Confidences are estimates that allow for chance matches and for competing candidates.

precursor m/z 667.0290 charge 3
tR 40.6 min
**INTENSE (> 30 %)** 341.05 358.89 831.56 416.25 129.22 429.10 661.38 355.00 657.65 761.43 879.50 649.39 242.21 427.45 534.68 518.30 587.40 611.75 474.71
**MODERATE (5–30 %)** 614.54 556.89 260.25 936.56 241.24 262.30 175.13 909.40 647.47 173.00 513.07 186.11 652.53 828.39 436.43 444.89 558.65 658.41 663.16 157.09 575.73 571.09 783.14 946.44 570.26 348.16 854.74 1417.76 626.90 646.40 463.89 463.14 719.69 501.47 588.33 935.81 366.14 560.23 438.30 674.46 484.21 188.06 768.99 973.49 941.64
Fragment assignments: 175.13 y1, 518.30 y4, 647.47 y5, 761.43 y6, 1417.76 y12, 879.50 y15²⁺, 935.81 y16²⁺, 242.21 b2, 570.26 b10²⁺, 157.09 y1-H2O, 436.43 b4-H2O, 783.14 b14-H2O²⁺, 560.23 y9²⁺ or b15-H2O³⁺
Best hit: KLVLKPSDEEVNETLER [firm, 99%]
Theoretical neutral mass: 1998.0633 Da
Backbone bonds with an ion: 8 of 16
From protein: Trigger factor (tig, A9W5F4)
Position in protein: 137-153

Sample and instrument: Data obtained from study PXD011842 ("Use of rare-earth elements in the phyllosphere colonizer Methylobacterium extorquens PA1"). Source species: Methylorubrum extorquens PA1. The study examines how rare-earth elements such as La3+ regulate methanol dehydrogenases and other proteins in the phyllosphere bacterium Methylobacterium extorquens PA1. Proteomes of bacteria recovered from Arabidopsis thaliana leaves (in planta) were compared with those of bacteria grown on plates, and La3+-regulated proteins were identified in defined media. Recorded for this sample: strain: PA1; material: bacterial cells; setting: in planta (Arabidopsis thaliana phyllosphere). The digesting enzyme was trypsin. Instrument used: Orbitrap Fusion. Fragmentation used: HCD. The fragment scans are low resolution (about ±0.5 m/z).